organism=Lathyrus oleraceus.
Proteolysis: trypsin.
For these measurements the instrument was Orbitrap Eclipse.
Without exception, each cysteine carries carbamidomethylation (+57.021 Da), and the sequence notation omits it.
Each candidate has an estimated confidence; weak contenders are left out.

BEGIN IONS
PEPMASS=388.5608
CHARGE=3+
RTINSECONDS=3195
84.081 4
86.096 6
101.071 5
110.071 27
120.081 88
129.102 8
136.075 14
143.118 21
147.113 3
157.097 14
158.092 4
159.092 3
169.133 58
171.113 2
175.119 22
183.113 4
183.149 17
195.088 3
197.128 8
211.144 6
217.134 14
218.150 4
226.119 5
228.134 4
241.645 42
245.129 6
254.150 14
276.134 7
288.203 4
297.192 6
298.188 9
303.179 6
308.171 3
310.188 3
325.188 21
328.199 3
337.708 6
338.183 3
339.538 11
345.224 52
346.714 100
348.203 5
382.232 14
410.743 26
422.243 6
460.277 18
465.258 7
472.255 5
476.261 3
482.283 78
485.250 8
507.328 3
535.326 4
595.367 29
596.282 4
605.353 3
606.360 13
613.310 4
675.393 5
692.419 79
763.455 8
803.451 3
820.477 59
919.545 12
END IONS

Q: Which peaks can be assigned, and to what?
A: 86.10 = imm. L/I, 110.07 = imm. H, 120.08 = imm. F, 129.10 = internal VG-CO, 143.12 = internal GI-CO, 157.10 = internal VG, 158.09 = y1-NH3, 169.13 = internal PV-CO, 171.11 = internal GI, 175.12 = y1, 183.15 = internal PL-CO, 195.09 = internal HG, 197.13 = internal PV, 211.14 = internal PL, 217.13 = a2, 226.12 = internal GAP, 228.13 = internal VGA, 241.65 = y4++, 245.13 = b2, 254.15 = internal PVG, 288.20 = y2, 298.19 = y5++, 308.17 = internal LHG, 325.19 = internal PVGA, 328.20 = y3-NH3, 339.54 = y10+++, 345.22 = y3, 346.71 = y6++, 348.20 = internal PLH, 382.23 = y7++, 410.74 = y8++, 460.28 = y9++, 465.26 = y4-NH3, 472.26 = b5, 482.28 = y4, 535.33 = internal PVGAPL, 595.37 = y5, 675.39 = y6-NH3, 692.42 = y6, 763.46 = y7, 803.45 = y8-NH3, 820.48 = y8, 919.55 = y9

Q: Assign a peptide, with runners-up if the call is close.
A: FPVGAPLHGIR
Probability: 0.99